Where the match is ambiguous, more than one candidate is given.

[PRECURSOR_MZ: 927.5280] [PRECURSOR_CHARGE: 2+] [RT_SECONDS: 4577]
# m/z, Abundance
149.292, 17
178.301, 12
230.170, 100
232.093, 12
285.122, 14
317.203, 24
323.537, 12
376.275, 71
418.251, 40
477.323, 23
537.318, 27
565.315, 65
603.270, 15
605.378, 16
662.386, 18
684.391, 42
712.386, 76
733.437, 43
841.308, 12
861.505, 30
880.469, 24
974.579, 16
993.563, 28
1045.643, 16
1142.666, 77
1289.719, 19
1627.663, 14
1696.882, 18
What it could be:
1) (+229.16)-STFFPALQGAQTK(+229.16) | 0.99
Theoretical neutral mass: 1853.0453 Da; Precursor mass error: -2.1 ppm; Matched intensity: 82%; Bonds covered: 10 of 12; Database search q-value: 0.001; Order not shown by the fragments: P5-A6, G9-A10
Peak annotations: 230.170: whole tag | 317.203: b1 | 376.275: y1 | 418.251: b2 | 477.323: y2 | 537.318: a3 | 565.315: b3 | 605.378: y3 | 684.391: a4 | 712.386: b4 | 733.437: y5 | 861.505: y6 | 880.469: b6 | 974.579: y7 | 993.563: b7 | 1142.666: y9 | 1289.719: y10

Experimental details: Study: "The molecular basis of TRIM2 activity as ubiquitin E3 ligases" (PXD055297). The study's record names Homo sapiens and Mus musculus. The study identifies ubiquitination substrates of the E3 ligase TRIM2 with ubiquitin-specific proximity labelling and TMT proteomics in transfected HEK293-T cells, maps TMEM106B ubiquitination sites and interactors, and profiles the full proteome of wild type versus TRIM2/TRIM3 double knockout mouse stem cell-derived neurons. Sample details: method: TMT isobaric labelling, high pH reversed-phase fractionation, nanoLC-MS/MS DDA; fraction: fraction 7. The peptides come from proteins digested with trypsin. Fragment ions were generated by HCD.